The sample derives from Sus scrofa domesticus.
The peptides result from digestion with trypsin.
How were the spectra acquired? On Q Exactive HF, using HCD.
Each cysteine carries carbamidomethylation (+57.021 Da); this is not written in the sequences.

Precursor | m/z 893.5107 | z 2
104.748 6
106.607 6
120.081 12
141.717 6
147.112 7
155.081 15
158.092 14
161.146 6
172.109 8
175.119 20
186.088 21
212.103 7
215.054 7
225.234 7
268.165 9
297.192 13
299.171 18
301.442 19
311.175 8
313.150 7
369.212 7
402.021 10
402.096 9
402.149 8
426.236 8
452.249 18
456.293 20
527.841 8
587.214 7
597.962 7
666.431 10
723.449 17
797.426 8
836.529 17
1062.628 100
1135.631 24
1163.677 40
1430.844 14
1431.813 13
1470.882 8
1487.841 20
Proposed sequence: NALGPGLTPELGPLPALR
Conf.: near certain
Modifications: none; Elemental formula: C81H136N22O23; Calculated mass: 1785.0149 Da; Precursor error: -4.5 ppm; Matched intensity: 59%; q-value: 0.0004
Peak identities:
175.119: y(1)
456.293: y(4)
666.431: y(6)
723.449: y(7)
836.529: y(8)
1062.628: y(10)
1163.677: y(11)
1430.844: y(14)
1487.841: y(15)
186.088: b(2)
299.171: b(3)
158.092: a(2)
155.081: GP internal
212.103: GPG internal
268.165: LGP internal
369.212: PGLT internal